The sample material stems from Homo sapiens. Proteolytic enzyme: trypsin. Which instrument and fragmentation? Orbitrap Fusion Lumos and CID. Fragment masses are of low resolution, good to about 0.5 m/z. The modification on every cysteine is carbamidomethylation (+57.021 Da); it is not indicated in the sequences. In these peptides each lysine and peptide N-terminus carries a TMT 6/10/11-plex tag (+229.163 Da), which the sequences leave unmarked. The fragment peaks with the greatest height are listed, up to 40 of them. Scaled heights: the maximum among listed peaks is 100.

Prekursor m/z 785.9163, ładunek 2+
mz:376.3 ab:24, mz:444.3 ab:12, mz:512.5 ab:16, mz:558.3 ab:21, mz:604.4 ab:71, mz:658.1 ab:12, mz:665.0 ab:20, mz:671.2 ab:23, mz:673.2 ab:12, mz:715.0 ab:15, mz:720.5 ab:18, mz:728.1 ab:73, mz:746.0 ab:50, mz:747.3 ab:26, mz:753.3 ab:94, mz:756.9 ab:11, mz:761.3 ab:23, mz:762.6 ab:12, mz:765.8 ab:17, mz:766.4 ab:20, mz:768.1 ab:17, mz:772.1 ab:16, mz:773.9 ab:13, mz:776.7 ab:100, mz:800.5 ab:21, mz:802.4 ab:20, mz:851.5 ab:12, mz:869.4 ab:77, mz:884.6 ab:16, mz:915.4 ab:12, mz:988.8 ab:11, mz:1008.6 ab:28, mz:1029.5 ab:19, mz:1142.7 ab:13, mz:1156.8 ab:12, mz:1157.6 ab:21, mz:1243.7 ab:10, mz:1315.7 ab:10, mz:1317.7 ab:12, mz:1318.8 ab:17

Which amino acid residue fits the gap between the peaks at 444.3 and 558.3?
Between the peaks lies a gap of 114.0, matching asparagine (N), for which the residue mass is 114.0.

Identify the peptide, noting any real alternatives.
TLNLES[+79.9663]PMK
Assignment confidence: 0.99

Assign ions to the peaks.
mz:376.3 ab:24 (y1), mz:444.3 ab:12 (b2), mz:512.5 ab:16 (unknown), mz:558.3 ab:21 (b3), mz:604.4 ab:71 (y3), mz:658.1 ab:12 (unknown), mz:665.0 ab:20 (unknown), mz:671.2 ab:23 (unknown), mz:673.2 ab:12 (unknown), mz:715.0 ab:15 (unknown), mz:720.5 ab:18 (unknown), mz:728.1 ab:73 (unknown), mz:746.0 ab:50 (unknown), mz:747.3 ab:26 (unknown), mz:753.3 ab:94 (unknown), mz:756.9 ab:11 (unknown), mz:761.3 ab:23 (unknown), mz:762.6 ab:12 (unknown), mz:765.8 ab:17 (unknown), mz:766.4 ab:20 (unknown), mz:768.1 ab:17 (unknown), mz:772.1 ab:16 (unknown), mz:773.9 ab:13 (unknown), mz:776.7 ab:100 (p-H2O++), mz:800.5 ab:21 (b5), mz:802.4 ab:20 (y5-H3PO4), mz:851.5 ab:12 (unknown), mz:869.4 ab:77 (b6-H3PO4), mz:884.6 ab:16 (unknown), mz:915.4 ab:12 (y6-H3PO4), mz:988.8 ab:11 (unknown), mz:1008.6 ab:28 (unknown), mz:1029.5 ab:19 (y7-H3PO4), mz:1142.7 ab:13 (y8-H3PO4), mz:1156.8 ab:12 (unknown), mz:1157.6 ab:21 (unknown), mz:1243.7 ab:10 (unknown), mz:1315.7 ab:10 (unknown), mz:1317.7 ab:12 (unknown), mz:1318.8 ab:17 (unknown)

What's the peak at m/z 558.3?
mz=558.3; ion=b3; description=the first 3 residues (TLN), charge 1+

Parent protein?
SUMO-specific isopeptidase USPL1 (USPL1, Q5W0Q7), residues 1050 to 1058.

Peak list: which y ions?
y1 and y3.